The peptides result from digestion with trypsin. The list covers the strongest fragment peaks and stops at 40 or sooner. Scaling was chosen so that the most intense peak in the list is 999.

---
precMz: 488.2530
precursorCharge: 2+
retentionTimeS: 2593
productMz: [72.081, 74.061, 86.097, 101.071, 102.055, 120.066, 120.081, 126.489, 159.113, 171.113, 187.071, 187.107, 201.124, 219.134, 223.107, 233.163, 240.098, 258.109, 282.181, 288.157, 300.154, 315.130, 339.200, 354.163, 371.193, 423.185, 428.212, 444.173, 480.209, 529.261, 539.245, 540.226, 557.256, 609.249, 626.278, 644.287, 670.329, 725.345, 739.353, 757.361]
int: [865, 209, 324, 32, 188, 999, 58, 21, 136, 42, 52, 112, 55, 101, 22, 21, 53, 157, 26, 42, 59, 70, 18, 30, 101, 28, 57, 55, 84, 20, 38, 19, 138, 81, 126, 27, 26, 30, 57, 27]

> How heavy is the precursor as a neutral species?
Using (m/z − 1.00728) × 2, the mass is 974.491 Da.

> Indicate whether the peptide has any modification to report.
No, there is none to report.

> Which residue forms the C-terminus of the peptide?
Threonine, written T.

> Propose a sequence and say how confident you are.
LGEQELSVT
Match confidence: secure, 99%

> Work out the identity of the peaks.
120.066 y1 | 72.081 immonium V | 86.097 immonium L/I | 74.061 immonium T | 102.055 y1-H2O | 258.109 EQ internal | 557.256 b5 | 159.113 SV-CO internal | 187.107 SV internal | 371.193 QEL internal | 219.134 y2 | 315.130 GEQ internal | 300.154 b3 | 428.212 b4 | 739.353 b7-H2O | 201.124 y2-H2O | 444.173 GEQE internal | 240.098 EQ-H2O internal | 187.071 GE internal | 171.113 b2 | 288.157 y3-H2O | 539.245 b5-H2O | 101.071 immonium Q | 757.361 b7 | 670.329 b6 | 529.261 a5 | 540.226 b5-NH3

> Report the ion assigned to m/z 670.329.
m/z 670.329, ion b6, the first 6 residues (LGEQEL), charge 1+.

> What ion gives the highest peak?
That peak, m/z 120.066, is y1: the last residue (T), charge 1+.